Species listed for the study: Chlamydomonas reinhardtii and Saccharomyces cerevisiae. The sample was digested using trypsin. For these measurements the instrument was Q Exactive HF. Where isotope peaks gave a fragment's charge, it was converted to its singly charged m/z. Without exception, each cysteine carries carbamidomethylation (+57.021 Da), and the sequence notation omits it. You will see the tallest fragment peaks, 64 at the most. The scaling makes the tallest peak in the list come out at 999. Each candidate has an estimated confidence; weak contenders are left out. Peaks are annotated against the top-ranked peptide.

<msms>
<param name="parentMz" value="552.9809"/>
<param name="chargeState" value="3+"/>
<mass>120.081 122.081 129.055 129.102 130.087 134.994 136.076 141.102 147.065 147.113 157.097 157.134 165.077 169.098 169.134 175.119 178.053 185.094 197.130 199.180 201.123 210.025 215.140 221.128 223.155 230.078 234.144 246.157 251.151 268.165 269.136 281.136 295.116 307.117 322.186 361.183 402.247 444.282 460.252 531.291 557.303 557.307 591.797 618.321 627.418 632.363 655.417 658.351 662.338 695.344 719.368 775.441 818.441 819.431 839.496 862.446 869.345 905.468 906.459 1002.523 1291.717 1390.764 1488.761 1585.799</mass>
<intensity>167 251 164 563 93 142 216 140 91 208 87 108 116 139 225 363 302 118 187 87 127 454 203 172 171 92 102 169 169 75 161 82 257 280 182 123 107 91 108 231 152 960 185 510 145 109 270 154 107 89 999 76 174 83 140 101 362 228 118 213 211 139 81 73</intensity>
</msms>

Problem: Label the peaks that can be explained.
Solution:
m/z 175.119: y1
m/z 402.247: y3
m/z 531.291: y4
m/z 618.321: y5
m/z 719.368: y6
m/z 818.441: y7
m/z 905.468: y8
m/z 1002.523: y9
m/z 655.417: b6
m/z 839.496: b8
m/z 627.418: a6

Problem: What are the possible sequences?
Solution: KVKDALPSVTSEQVR 99%